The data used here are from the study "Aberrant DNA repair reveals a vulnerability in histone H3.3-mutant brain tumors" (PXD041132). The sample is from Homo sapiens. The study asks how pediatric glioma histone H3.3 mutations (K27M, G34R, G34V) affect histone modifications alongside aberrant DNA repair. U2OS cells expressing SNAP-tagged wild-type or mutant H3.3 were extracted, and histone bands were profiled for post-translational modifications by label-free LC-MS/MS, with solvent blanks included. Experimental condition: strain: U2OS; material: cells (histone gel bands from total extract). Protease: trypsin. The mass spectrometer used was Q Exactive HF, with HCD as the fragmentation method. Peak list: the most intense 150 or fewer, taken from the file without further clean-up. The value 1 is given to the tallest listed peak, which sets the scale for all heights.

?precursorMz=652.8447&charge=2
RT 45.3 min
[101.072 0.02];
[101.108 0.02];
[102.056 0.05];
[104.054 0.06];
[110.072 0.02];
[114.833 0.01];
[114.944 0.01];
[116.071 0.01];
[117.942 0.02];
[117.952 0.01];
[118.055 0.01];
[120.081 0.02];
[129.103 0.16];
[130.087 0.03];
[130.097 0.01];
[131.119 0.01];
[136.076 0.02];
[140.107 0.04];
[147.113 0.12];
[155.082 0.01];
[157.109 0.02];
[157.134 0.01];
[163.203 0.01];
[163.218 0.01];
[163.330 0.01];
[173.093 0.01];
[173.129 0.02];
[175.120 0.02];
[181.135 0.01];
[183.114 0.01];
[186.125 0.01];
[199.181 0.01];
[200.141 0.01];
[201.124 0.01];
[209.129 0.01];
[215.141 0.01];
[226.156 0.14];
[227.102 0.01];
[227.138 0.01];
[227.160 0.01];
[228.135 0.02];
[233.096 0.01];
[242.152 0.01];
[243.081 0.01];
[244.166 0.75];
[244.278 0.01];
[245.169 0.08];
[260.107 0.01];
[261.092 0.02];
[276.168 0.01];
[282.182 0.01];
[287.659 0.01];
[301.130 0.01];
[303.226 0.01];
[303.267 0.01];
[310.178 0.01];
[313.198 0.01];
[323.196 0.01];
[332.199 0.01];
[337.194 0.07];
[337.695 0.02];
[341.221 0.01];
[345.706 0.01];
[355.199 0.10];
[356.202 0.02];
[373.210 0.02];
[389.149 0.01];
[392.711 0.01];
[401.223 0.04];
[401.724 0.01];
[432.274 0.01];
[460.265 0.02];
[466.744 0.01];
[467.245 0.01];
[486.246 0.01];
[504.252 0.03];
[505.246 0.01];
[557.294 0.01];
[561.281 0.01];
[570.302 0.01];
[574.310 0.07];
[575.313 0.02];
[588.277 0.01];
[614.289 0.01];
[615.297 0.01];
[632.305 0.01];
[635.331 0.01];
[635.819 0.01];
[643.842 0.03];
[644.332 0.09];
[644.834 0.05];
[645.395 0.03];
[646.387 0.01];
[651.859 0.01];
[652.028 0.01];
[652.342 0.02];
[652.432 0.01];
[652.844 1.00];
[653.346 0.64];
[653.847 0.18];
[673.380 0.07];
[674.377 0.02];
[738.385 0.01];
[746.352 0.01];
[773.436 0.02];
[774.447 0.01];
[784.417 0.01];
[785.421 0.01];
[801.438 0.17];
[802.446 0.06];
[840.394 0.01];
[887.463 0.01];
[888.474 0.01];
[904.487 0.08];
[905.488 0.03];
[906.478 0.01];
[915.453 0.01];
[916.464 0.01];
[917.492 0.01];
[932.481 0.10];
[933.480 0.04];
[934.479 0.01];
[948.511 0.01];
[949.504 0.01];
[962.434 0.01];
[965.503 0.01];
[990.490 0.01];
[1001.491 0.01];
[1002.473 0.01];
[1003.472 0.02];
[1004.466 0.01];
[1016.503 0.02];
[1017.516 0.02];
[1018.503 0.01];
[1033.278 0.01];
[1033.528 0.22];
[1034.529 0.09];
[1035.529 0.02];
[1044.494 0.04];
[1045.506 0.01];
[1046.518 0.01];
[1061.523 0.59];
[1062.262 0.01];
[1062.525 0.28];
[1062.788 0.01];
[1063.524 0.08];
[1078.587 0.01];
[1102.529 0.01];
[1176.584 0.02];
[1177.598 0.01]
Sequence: RGVFNVQMEPK, confident
Elemental formula: C57H93N17O16S
Bond coverage: 8 of 10
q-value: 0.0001
Protein match: Eukaryotic translation initiation factor 2 subunit 1 (EIF2S1, P05198)
Taxon: Homo sapiens
Observed mass: 1303.675 Da
Fragment matches: 652.844 -> prec(2+), 244.166 -> y2, 653.346 -> prec(2+) iso1, 1061.523 -> b9, 1062.525 -> b9 iso1, 1033.528 -> a9, 653.847 -> prec(2+) iso2, 801.438 -> b7, 129.103 -> y1-18, 226.156 -> y2-18, 147.113 -> y1, 932.481 -> b8, 355.199 -> y3-18, 1034.529 -> a9 iso1, 644.332 -> prec-17(2+), 1063.524 -> b9 iso2, 904.487 -> a8, 245.169 -> y2 iso1, 574.310 -> b5, 337.194 -> b6(2+), 673.380 -> b6, 802.446 -> b7 iso1, 104.054 -> imm. M, 644.834 -> prec-17(2+) iso1, 102.056 -> imm. E, 933.480 -> b8 iso1, 1044.494 -> b9-17, 401.223 -> b7(2+), 905.488 -> a8 iso1, 643.842 -> prec-18(2+), 504.252 -> y4, 130.087 -> y1-17, 101.072 -> imm. Q, 1035.529 -> a9 iso2, 228.135 -> int(VQ), 120.081 -> imm. F, 101.108 -> imm. K, 674.377 -> b6 iso1, 337.695 -> b6(2+) iso1, 575.313 -> b5 iso1, 460.265 -> b4, 356.202 -> y3-18 iso1, 373.210 -> y3, 261.092 -> int(ME), 915.453 -> b8-17, 1045.506 -> b9-17 iso1, 287.659 -> b5(2+), 200.141 -> int(VQ-28), 632.305 -> y5, 784.417 -> b7-17, 934.479 -> b8 iso2, 313.198 -> b3, 1046.518 -> b9-17 iso2, 227.138 -> y2-17, 466.744 -> b8(2+), 916.464 -> b8-17 iso1, 392.711 -> b7-17(2+), 389.149 -> int(QME), 233.096 -> int(ME-28), 401.724 -> b7(2+) iso1, 227.160 -> y2-18 iso1, 785.421 -> b7-17 iso1, 227.102 -> int(EP), 432.274 -> a4, 243.081 -> int(ME-18), 260.107 -> int(QM), 467.245 -> b8(2+) iso1